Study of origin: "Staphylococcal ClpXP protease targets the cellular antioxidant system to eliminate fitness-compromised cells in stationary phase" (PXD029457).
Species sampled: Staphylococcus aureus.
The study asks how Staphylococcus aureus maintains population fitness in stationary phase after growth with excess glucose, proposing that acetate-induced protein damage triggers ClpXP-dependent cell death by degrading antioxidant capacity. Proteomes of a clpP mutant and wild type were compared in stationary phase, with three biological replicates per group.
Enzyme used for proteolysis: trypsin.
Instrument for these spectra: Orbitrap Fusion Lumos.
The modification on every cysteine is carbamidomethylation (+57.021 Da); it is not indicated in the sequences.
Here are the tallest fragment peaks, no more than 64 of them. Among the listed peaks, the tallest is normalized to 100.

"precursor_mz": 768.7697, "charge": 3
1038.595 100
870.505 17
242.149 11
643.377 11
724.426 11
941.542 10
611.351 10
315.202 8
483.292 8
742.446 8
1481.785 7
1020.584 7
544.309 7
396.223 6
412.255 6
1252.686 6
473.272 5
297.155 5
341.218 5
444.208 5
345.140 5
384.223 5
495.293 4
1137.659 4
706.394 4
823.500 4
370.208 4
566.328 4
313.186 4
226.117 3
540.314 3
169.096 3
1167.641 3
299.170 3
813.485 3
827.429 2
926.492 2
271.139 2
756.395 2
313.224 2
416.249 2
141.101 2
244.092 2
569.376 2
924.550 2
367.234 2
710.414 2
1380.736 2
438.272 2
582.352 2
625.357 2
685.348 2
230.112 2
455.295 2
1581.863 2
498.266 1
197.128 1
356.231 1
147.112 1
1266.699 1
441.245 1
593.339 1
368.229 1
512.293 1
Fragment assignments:
- 147.112: y1
- 315.202: y3
- 416.249: y4
- 473.272: y5
- 544.309: y6
- 643.377: y7
- 742.446: y8
- 813.485: y9
- 870.505: y10
- 941.542: y11
- 1038.595: y12
- 1137.659: y13
- 1252.686: y14
- 1380.736: y15
- 1481.785: y16
- 242.149: b3
- 341.218: b4
- 412.255: b5
- 483.292: b6
- 540.314: b7
- 611.351: b8
- 724.426: b9
- 823.500: b10
- 924.550: b11
- 1167.641: b13
- 1266.699: b14
- 313.186: y7-H2O^2
- 1020.584: y12-H2O
- 593.339: b8-H2O
- 313.224: a4
- 455.295: a6
- 141.101: internal PA-CO
- 169.096: internal PA
- 197.128: internal VP
- 226.117: internal PAG
- 230.112: internal TQ
- 244.092: internal QD
- 271.139: internal AAGA
- 297.155: internal PAGA
- 299.170: internal VAAG
- 345.140: internal TQD
- 396.223: internal PAGAV
- 444.208: internal VTQD
- 495.293: internal PAGAVV
Proposed sequence: GAIVAAGAIVTQDVPAGAVVAGTPAK (0.99)
Mods: none
Formula: C102H174N28O32
Precursor mass error: +1.0 ppm
Matched intensity: 88%
Bonds covered: 22 of 25
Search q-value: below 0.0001
Measured neutral mass: 2303.287 Da